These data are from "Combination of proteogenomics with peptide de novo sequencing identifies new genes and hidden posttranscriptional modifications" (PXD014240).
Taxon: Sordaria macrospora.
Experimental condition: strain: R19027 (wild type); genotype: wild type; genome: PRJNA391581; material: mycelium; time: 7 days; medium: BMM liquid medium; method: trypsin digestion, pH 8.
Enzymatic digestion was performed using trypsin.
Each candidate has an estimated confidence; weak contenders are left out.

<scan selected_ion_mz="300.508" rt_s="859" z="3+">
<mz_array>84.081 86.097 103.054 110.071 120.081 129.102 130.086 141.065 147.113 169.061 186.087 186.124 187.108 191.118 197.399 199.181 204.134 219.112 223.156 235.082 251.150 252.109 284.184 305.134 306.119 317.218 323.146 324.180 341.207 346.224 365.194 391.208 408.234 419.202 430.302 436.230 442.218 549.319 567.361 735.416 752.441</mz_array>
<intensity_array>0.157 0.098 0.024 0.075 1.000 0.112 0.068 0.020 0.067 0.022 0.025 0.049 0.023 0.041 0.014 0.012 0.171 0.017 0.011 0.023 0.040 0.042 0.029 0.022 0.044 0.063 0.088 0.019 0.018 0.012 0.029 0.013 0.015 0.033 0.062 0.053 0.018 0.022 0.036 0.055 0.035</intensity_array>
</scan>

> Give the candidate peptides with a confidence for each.
FANHLIGK
ID confidence: 99%

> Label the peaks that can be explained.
{"84.081": "Imm-K-NH3", "86.097": "Imm-L/I", "110.071": "Imm-H", "120.081": "Imm-F", "129.102": "y1-H2O+", "130.086": "y1-NH3+", "147.113": "y1+", "186.087": "int. AN", "186.124": "y2-H2O+", "187.108": "y2-NH3+", "191.118": "a2+", "204.134": "y2+", "219.112": "b2+", "223.156": "int. HL-CO", "251.150": "int. HL", "252.109": "int. NH", "284.184": "y5++", "317.218": "y3+", "323.146": "int. ANH", "341.207": "y6++", "365.194": "int. NHL", "430.302": "y4+", "436.230": "int. ANHL", "567.361": "y5+", "735.416": "y7-NH3+", "752.441": "y7+"}

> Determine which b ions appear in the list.
b2.

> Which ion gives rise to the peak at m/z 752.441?
m/z 752.441 is y7+: the last 7 residues (ANHLIGK), charge 1+.